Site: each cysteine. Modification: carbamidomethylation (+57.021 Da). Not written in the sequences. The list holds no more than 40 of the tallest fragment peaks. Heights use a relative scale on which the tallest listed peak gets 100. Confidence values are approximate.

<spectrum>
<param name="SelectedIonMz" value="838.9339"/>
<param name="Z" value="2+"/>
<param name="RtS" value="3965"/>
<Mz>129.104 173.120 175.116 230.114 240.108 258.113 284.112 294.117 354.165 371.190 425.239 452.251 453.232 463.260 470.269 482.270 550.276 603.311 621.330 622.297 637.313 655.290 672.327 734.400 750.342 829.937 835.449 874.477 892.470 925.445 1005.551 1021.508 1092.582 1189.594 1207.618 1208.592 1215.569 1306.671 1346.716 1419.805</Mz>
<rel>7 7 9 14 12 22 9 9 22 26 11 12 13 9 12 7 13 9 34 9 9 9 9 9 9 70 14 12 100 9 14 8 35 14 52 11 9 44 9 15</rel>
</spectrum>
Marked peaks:
463.260 y5
550.276 y6 +S
621.330 y7 +A
734.400 y8 +I
835.449 y9 +T
892.470 y10 +G
1005.551 y11 +L
1092.582 y12 +S
1207.618 y13 +D
1306.671 y14 +V
258.113 b2 +QE
371.190 b3 +L
470.269 b4 +V
672.327 b6 +DS
129.104 y1-H2O
603.311 y7-H2O
874.477 y10-H2O
1189.594 y13-H2O
354.165 b3-NH3
452.251 b4-H2O
453.232 b4-NH3
655.290 b6-NH3
925.445 b9-H2O
230.114 a2
829.937 p-H2O^2
Best match: QELVDSLGTIASSGTAK
ID confidence: highly likely
Modifications: none
Monoisotopic mass: 1675.8628 Da
Error: -5.7 ppm
Cleavages seen: 11 of 16
Residues whose order the peaks leave open: Q1-E2, S13-K17

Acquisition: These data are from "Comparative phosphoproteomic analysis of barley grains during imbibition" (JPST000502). Recorded for this sample: organism: Hordeum vulgare; strain: Golden Promise; material: embryo; extract: phosphopeptide enrichment (HAMMOC, titania). Digestion of the proteins employed trypsin. These spectra were measured on TripleTOF 5600.